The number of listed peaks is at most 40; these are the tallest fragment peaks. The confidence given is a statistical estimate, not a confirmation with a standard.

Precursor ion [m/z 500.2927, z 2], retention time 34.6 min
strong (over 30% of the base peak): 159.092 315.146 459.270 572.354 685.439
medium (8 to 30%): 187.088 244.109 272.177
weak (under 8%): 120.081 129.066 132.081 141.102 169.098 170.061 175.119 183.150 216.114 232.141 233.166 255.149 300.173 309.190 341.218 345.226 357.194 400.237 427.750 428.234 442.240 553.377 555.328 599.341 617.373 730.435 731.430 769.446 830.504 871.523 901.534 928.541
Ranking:
1. AGWIINLGR (confidence 99%)
PTMs: none
Theoretical neutral mass: 998.5661 Da
Error: +4.7 ppm
Intensity explained: 86%
Bond coverage: 8 of 8
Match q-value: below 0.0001
From protein: Transcription termination/antitermination protein NusA (nusA, Q72EQ9)
Protein positions: 152-160
Marked peaks:
* 572.354 = y5
* 685.439 = y6
* 159.092 = immonium W
* 315.146 = b3
* 459.270 = y4
* 272.177 = internal WI-CO
* 244.109 = internal GW
* 428.234 = b4
* 427.750 = y7-NH3^2+
* 400.237 = a4
* 928.541 = y8
* 232.141 = y2
* 871.523 = y7
* 345.226 = y3
* 175.119 = y1
* 300.173 = internal WI
* 357.194 = internal GWI
* 442.240 = y4-NH3
* 341.218 = internal IIN
* 216.114 = internal GW-CO
* 129.066 = b2
* 555.328 = y5-NH3

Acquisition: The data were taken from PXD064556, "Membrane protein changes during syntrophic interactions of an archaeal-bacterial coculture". The study covers Nitratidesulfovibrio vulgaris str. Hildenborough and Methanococcus maripaludis S2. Sample conditions: material: whole cells; medium: CCMA medium, anaerobic, 37 °C; time: stationary phase. Cleaved with trypsin. MS2 spectra: HCD, acquired on Orbitrap Exploris 480.